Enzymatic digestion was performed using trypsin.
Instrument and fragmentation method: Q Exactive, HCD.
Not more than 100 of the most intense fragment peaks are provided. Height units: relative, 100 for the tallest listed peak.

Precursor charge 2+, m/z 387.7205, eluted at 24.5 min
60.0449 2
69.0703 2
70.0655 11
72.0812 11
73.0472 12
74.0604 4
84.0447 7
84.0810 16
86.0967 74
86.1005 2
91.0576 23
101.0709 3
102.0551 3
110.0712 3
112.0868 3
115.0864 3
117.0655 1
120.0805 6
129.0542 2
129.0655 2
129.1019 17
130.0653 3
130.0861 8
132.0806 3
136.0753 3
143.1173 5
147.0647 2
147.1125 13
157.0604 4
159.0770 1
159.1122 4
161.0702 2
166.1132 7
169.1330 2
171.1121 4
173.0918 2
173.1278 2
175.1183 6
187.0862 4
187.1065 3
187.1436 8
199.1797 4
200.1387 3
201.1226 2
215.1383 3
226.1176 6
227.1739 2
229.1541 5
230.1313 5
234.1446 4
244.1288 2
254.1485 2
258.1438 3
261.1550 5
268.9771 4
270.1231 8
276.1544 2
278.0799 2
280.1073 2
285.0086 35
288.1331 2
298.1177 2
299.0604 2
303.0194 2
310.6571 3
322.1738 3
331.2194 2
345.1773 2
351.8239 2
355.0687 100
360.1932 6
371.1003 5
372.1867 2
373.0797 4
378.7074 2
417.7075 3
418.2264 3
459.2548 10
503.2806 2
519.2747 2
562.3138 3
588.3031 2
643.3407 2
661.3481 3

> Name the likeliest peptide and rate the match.
1. LGTLENK (98%)

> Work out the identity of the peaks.
ion	m/z
Imm-T	74.0604
Imm-E-H2O	84.0447
Imm-K-NH3	84.0810
Imm-L/I	86.0967
Imm-E	102.0551
y1-H2O	129.1019
y1-NH3	130.0861
a2	143.1173
y1	147.1125
b2	171.1121
y2-NH3	244.1288
b3-H2O	254.1485
y2	261.1550
y6-H2O^2+	322.1738
y3-H2O	372.1867
y4	503.2806
y6-H2O	643.3407
y6	661.3481

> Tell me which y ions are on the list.
y1, y2, y4 and y6.